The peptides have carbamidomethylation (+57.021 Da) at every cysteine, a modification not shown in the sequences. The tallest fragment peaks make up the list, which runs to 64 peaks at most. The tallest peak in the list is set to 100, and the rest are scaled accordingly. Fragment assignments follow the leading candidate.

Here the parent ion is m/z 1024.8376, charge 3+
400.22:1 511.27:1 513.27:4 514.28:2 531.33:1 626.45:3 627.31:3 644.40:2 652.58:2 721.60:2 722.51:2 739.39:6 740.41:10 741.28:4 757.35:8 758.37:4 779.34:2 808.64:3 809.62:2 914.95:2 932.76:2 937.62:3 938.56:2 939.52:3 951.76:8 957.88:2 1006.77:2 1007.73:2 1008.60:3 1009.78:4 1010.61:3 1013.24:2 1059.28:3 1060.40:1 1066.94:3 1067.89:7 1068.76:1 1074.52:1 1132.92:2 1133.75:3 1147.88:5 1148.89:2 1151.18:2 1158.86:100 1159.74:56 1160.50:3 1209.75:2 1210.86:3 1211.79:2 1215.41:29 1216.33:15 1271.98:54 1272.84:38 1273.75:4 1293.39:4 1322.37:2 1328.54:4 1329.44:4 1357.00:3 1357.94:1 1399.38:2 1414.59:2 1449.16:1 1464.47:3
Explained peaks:
939.52: y9
1009.78: y20(2+)
1158.86: y23(2+)
1215.41: y24(2+)
1271.98: y25(2+)
644.40: b6
757.35: b7
513.27: b5-H2O
626.45: b6-H2O
739.39: b7-H2O
740.41: b7-NH3
741.28: b7-NH3 M+1
758.37: b7 M+1
Possible peptides:
1. DSNTILLPSNPGDVTSMVAQAMGVYGALTK with a sodium ion in place of a proton (+21.982 Da); the site is not settled | tentative

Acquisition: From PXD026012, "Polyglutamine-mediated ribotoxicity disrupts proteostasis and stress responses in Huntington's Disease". Organisms in this study: Homo sapiens and Mus musculus. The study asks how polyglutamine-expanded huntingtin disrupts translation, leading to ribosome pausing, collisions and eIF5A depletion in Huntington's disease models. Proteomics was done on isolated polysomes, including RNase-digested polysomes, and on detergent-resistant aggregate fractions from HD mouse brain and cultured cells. Polysome or detergent-resistant aggregate proteins precipitated with methanol-chloroform, reduced, alkylated and trypsin digested in urea. Peptides were separated by nanoLC on a C18 EASY-Spray column and analysed by data-dependent MS/MS on a Q Exactive Plus or Orbitrap Elite. Sample conditions: method: CID, ion trap MS/MS peak list (MaxQuant). Peptides were produced with trypsin as the protease. The fragment scans are low resolution (about ±0.5 m/z).